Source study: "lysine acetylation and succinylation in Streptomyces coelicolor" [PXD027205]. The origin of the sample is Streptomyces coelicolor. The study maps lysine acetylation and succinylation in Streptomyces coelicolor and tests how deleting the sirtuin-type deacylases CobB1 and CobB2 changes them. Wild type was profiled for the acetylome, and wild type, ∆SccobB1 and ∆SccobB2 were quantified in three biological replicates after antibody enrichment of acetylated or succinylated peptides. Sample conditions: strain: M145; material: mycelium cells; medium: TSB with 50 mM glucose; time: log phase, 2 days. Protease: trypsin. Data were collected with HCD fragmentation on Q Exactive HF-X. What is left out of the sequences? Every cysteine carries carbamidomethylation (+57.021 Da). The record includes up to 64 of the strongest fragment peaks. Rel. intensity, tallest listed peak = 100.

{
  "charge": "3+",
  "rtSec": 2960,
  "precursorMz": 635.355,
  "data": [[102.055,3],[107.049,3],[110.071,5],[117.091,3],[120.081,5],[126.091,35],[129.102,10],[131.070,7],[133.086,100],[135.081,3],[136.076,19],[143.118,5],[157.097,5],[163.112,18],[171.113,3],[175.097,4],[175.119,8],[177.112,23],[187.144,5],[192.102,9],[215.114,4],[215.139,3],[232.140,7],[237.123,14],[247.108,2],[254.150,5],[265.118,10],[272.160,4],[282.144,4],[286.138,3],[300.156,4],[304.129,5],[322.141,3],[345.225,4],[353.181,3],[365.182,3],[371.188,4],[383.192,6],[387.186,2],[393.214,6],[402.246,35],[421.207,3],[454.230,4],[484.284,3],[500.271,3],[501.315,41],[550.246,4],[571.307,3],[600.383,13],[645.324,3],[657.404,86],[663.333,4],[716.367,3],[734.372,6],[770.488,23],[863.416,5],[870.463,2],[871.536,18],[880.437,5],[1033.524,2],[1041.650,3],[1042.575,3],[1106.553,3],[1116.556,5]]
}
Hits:
  YTGVELAEK(+42.01)TLGVVGLGR (secure, 99%)
Mods: acetylation on K9
Chemical formula: C85H142N22O27
Protein match: D-3-phosphoglycerate dehydrogenase (serA, Q9Z564)
Position in protein: 135-152
Protein's organism: Streptomyces coelicolor
Residues whose order the peaks leave open: Y1-T2
Fragment matches:
102.055  imm. E
126.091  imm. K(ac)-NH3
129.102  internal GV-CO
136.076  imm. Y
143.118  imm. K(ac)
157.097  internal GV
171.113  internal LG
175.119  y1
187.144  internal TL-CO
215.114  y2-NH3
215.139  internal TL
232.140  y2
237.123  a2
247.108  b2-H2O
254.150  internal K(+42.01)T-H2O
265.118  b2
272.160  internal K(+42.01)T
282.144  internal EK(+42.01)-H2O
286.138  internal GVE
300.156  internal EK(+42.01)
304.129  b3-H2O
322.141  b3
345.225  y3
387.186  internal TGVE
393.214  a4
402.246  y4
421.207  b4
484.284  y5-NH3
501.315  y5
550.246  b5
600.383  y6
645.324  b6-H2O
657.404  y7
663.333  b6
716.367  b7-H2O
734.372  b7
770.488  y8
863.416  b8
871.536  y9
1033.524  b9
1041.650  y10
1116.556  b10-H2O